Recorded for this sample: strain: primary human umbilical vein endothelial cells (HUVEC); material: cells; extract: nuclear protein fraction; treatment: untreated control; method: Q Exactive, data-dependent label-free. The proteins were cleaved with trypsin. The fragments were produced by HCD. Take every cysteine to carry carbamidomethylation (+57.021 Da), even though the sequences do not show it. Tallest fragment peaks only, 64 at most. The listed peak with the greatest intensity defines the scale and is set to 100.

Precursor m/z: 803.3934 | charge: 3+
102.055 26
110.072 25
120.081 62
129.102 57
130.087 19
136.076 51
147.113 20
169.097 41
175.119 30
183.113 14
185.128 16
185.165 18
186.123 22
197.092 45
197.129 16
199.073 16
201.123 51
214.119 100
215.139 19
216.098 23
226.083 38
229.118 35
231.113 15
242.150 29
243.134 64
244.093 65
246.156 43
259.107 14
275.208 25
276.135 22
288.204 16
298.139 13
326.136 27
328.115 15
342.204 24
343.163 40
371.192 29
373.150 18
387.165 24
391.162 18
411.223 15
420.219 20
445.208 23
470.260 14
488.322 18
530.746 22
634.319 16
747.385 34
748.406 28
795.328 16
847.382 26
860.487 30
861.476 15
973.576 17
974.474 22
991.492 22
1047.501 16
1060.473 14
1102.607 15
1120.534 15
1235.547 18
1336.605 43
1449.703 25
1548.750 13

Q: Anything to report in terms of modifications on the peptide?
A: The answer is no.

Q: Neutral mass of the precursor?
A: In daltons, 2407.158, from (m/z − 1.00728) × 3.

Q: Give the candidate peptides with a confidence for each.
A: VNEFGALEVITDENEMENVKK (prob. 99%)

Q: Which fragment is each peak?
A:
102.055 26 immonium E
110.072 25 ?
120.081 62 immonium F
129.102 57 y1-18
130.087 19 y1-17
136.076 51 ?
147.113 20 y1
169.097 41 ?
175.119 30 ?
183.113 14 ?
185.128 16 ?
185.165 18 ?
186.123 22 a2
197.092 45 b2-17
197.129 16 ?
199.073 16 ?
201.123 51 ?
214.119 100 b2
215.139 19 ?
216.098 23 ?
226.083 38 ?
229.118 35 ?
231.113 15 ?
242.150 29 int. GAL
243.134 64 ?
244.093 65 ?
246.156 43 ?
259.107 14 ?
275.208 25 y2
276.135 22 int. FGA
288.204 16 ?
298.139 13 ?
326.136 27 b3-17
328.115 15 ?
342.204 24 int. LEV
343.163 40 b3
371.192 29 int. GALE
373.150 18 int. NEF-18
387.165 24 ?
391.162 18 int. NEF
411.223 15 ?
420.219 20 ?
445.208 23 ?
470.260 14 ?
488.322 18 y4
530.746 22 ?
634.319 16 ?
747.385 34 ?
748.406 28 y6
795.328 16 ?
847.382 26 ?
860.487 30 ?
861.476 15 ?
973.576 17 ?
974.474 22 y8-17
991.492 22 y8
1047.501 16 ?
1060.473 14 ?
1102.607 15 ?
1120.534 15 y9
1235.547 18 y10
1336.605 43 y11
1449.703 25 y12
1548.750 13 y13

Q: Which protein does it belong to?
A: Lethal(3)malignant brain tumor-like protein 3 (L3MBTL3, Q96JM7), residues 37 to 57.

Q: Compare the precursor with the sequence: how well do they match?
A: theoretical_mz=803.3932; error=+0.3 ppm.

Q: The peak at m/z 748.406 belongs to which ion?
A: The peak at m/z 748.406 is y6: the last 6 residues (MENVKK), charge 1+.

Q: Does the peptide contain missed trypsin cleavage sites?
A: Missed cleavage count: 1; located after K20.